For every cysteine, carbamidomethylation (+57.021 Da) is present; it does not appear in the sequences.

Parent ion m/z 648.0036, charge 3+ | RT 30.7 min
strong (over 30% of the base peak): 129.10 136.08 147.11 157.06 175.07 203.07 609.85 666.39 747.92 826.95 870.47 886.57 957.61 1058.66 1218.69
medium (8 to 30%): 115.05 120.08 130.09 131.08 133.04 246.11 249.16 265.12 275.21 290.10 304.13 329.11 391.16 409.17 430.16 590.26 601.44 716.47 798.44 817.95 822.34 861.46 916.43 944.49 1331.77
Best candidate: SDSGTYICTAGIDKVVKK (confident)
PTMs: only the fixed ones | Error: +0.6 ppm | Matched intensity: 80% | Bonds covered: 13 of 17 | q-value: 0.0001 | Neutral mass: 1940.989 Da
Interpreted peaks:
y1-H2O+	129.10
y1-NH3+	130.09
imm C(cam)	133.04
imm Y	136.08
y1+	147.11
a2+	175.07
b2+	203.07
int SGT	246.11
int TY	265.12
y2+	275.21
b3+	290.10
b4-H2O+	329.11
int SGTY	409.17
b5-H2O+	430.16
y5+	601.44
y11++	609.85
y12++	666.39
y6+	716.47
y13++	747.92
y14++	798.44
y15-H2O++	817.95
y15++	826.95
y16-H2O++	861.46
y16++	870.47
y8+	886.57
y9+	957.61
y10+	1058.66
y11+	1218.69
y12+	1331.77

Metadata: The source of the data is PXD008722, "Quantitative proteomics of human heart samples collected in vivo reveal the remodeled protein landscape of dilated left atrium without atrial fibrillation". The sample was obtained from Homo sapiens. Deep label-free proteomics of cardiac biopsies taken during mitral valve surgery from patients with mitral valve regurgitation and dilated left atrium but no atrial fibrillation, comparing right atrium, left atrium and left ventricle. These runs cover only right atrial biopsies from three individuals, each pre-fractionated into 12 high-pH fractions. Sample details: material: right atrium biopsy; clinical group: mitral valve regurgitation; fraction: 7. Proteins were subjected to digestion with trypsin. The instrument was Q Exactive, and the fragmentation method was HCD.